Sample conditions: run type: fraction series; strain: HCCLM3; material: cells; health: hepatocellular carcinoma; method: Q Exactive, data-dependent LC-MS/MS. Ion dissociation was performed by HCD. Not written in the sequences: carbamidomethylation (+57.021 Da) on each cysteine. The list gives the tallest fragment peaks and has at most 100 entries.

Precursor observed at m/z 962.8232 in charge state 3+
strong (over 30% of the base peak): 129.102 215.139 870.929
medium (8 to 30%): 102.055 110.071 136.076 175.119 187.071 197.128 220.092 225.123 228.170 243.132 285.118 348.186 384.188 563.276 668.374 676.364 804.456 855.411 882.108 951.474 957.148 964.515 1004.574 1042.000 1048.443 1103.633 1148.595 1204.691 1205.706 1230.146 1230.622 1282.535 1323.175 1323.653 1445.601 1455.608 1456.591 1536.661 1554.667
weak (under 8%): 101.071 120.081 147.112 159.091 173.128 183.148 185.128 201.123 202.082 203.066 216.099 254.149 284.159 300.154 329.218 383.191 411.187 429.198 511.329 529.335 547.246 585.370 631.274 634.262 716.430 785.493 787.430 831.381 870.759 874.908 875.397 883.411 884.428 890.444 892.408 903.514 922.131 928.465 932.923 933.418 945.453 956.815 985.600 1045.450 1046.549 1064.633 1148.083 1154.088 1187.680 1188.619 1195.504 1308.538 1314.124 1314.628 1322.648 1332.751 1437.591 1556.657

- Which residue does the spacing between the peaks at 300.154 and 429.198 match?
  Gap: 129.044 | Match: glutamate (E) | Residue mass: 129.043

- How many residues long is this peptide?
  Residues: 25.

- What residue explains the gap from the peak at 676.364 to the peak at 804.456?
  The difference is 128.092, which corresponds to lysine (K), residue mass 128.095.

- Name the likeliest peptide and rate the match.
  ELGEYGFHEYTEVKTVTVKISQKNS, probability 0.99

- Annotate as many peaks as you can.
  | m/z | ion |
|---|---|
| 215.14 | a2+ |
| 187.07 | GE internal |
| 804.46 | y7+ |
| 1004.57 | y9+ |
| 225.12 | b2-H2O+ |
| 136.08 | immonium Y |
| 957.15 | prec-NH3+++ |
| 102.06 | a1+ |
| 563.28 | y5+ |
| 348.19 | y3+ |
| 1148.60 | y20++ 13C |
| 1554.67 | b13+ |
| 1204.69 | y11+ |
| 1042.00 | b18++ |
| 243.13 | b2+ |
| 1103.63 | y10+ |
| 110.07 | immonium H |
| 1536.66 | b13-H2O+ |
| 1455.61 | b12+ |
| 228.17 | VK internal |
| 220.09 | y2+ |
| 676.36 | y6+ |
| 882.11 | y23+++ |
| 787.43 | y7-NH3+ |
| 201.12 | TV internal |
| 429.20 | b4+ |
| 173.13 | TV-CO internal |
| 411.19 | b4-H2O+ |
| 1148.08 | y20++ |
| 883.41 | b15-H2O++ |
| 120.08 | immonium F |
| 903.51 | y8+ |
| 300.15 | b3+ |
| 933.42 | b8+ |
| 329.22 | VKT internal |
| 1437.59 | b12-H2O+ |
| 1154.09 | b20-NH3++ |
| 956.82 | prec-H2O+++ |
| 202.08 | y2-H2O+ |
| 932.92 | b16-H2O++ |
| 101.07 | immonium Q |
| 1322.65 | y23++ |
| 1308.54 | b11-H2O+ |
| 631.27 | b6-H2O+ |
| 216.10 | SQ internal |
| 716.43 | y13++ |
| 1187.68 | y11-NH3+ |
| 203.07 | y2-NH3+ |
| 892.41 | b15++ |